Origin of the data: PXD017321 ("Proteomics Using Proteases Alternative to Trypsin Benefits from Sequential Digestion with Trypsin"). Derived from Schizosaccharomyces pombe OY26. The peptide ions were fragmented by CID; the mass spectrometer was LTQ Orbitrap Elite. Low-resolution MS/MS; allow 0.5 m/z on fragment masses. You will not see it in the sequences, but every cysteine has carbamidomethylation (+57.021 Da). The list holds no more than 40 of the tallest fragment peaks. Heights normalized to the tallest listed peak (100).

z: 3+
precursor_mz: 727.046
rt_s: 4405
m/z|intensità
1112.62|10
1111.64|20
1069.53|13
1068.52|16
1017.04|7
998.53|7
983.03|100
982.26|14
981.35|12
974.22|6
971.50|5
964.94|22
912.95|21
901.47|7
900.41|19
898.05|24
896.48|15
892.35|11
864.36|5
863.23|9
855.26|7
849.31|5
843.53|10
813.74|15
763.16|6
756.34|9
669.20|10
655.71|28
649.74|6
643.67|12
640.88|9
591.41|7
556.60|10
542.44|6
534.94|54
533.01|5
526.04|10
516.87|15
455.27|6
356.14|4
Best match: SQPVEKISELPAGSTTVVHAE
Conf.: 99%
Runners-up: -
Intensity explained: 55%
Bonds covered: 11 of 20
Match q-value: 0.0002
From protein: Nascent polypeptide-associated complex subunit alpha (egd2, P87147)
Position in protein: 5-25
Protein's organism: Schizosaccharomyces pombe
Neutral mass: 2178.116 Da
Order not fixed by the main ion series: S1-E9, H19-A20
Peak annotations: y(3) (356.14), y(4) (455.27), y(11)-H2O++ (526.04), y(11)++ (534.94), b(10)++ (556.60), y(12)++ (591.41), y(13)++ or y(19)+++ (655.71), b(6) or b(13)++ (669.20), y(7) (756.34), b(15)++ (763.16), b(16)++ (813.74), y(8) (843.53), b(17)++ (863.23), y(9) (900.41), y(9) isotope (901.47), b(18)++ (912.95), y(10) (971.50), b(19)++ or b(9)-NH3 (981.35), b(9) (998.53), b(20)++ (1017.04), y(11) (1068.52), y(11) isotope (1069.53), b(10) (1111.64), b(10) isotope (1112.62)